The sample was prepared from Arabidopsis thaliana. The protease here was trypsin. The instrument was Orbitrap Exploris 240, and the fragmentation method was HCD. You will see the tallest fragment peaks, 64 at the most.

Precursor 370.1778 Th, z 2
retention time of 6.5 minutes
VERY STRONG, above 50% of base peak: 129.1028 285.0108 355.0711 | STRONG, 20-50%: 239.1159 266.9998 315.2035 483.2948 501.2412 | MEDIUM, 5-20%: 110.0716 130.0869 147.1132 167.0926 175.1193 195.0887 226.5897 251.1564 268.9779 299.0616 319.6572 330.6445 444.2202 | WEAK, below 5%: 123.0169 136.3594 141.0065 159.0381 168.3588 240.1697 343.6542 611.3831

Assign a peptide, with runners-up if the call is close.
THGPGDR
Probability: 99%

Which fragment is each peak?
imm(H) = 110.0716, y(1) = 175.1193, b(2) = 239.1159, y(6)(2+) = 319.6572, y(4) = 444.2202, y(5) = 501.2412

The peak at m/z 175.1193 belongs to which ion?
m/z 175.1193 is identified as y(1), representing the last residue (R), charge 1+.

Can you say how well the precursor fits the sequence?
The m/z calculates to 370.1777, so the error is +0.2 ppm.